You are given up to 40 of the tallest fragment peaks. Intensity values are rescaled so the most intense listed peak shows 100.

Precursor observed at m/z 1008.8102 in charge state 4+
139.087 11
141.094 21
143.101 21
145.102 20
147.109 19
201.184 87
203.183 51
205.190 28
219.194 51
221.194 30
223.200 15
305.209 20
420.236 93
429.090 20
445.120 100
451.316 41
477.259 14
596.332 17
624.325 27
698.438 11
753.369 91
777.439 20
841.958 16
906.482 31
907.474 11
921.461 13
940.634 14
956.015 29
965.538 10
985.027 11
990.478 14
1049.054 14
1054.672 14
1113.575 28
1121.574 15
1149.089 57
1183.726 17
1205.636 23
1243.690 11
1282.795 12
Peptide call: (itraq8)-NGFEPASLK(itraq8)EEVGEEAIVELVENGK(itraq8)K(itraq8)
Conf.: 60%
Lower-ranked matches: another sequence or form (prob. 40%)
Fragment ions:
139.087 11 none
141.094 21 none
143.101 21 none
145.102 20 none
147.109 19 none
201.184 87 none
203.183 51 none
205.190 28 none
219.194 51 none
221.194 30 none
223.200 15 none
305.209 20 intact tag
420.236 93 none
429.090 20 none
445.120 100 none
451.316 41 y1
477.259 14 none
596.332 17 none
624.325 27 none
698.438 11 y7++
753.369 91 none
777.439 20 none
841.958 16 none
906.482 31 none
907.474 11 none
921.461 13 none
940.634 14 y3
956.015 29 none
965.538 10 none
985.027 11 none
990.478 14 b7-NH3
1049.054 14 none
1054.672 14 y4
1113.575 28 none
1121.574 15 none
1149.089 57 none
1183.726 17 y5
1205.636 23 none
1243.690 11 none
1282.795 12 y6

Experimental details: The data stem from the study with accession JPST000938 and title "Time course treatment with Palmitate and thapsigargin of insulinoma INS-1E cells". The sample was taken from Rattus rattus. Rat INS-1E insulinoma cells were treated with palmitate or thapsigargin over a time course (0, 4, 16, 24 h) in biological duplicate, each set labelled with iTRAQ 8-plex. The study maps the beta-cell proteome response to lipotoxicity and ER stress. Recorded for this sample: material: INS-1E insulinoma cells; strain: INS-1E. Protein digestion was performed with trypsin. Spectra from LTQ Orbitrap Velos, fragmentation method HCD.